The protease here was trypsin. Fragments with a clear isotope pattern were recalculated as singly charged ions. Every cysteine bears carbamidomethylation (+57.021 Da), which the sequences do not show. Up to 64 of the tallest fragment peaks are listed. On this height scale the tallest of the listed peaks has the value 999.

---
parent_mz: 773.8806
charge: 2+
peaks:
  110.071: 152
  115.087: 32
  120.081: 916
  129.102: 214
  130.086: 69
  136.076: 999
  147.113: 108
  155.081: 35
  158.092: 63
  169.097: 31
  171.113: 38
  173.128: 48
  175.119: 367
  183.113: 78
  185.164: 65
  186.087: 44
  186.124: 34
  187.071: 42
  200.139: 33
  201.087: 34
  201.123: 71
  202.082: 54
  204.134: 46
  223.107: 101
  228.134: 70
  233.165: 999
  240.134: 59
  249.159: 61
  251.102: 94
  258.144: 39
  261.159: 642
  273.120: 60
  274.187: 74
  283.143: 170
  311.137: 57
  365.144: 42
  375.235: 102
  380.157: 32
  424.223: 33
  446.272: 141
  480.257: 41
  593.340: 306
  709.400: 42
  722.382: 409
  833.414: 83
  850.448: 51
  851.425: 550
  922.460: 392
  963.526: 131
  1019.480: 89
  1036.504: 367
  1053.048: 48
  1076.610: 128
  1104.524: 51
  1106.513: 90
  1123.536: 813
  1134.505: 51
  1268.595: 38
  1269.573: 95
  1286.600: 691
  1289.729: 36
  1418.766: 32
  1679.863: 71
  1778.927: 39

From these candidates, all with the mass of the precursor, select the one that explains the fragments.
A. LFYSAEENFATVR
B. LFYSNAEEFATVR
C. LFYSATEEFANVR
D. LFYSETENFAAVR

Answer: B

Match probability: 0.99
Peak assignments: {"120.081": "F immonium", "136.076": "Y immonium", "158.092": "y1-17", "173.128": "internal TV-28", "175.119": "y1", "183.113": "internal TV-18", "186.087": "internal NA", "201.087": "internal AE", "201.123": "internal TV", "202.082": "internal SN", "223.107": "internal YS-28", "233.165": "a2", "251.102": "internal YS", "261.159": "b2", "273.120": "internal SNA", "274.187": "y2", "283.143": "internal FY-28", "311.137": "internal FY", "365.144": "internal YSN", "375.235": "y3", "424.223": "b3", "446.272": "y4", "593.340": "y5", "722.382": "y6", "833.414": "y7-18", "851.425": "y7", "922.460": "y8", "1019.480": "y9-17", "1036.504": "y9", "1106.513": "y10-17", "1123.536": "y10", "1268.595": "y11-18", "1269.573": "y11-17", "1286.600": "y11"}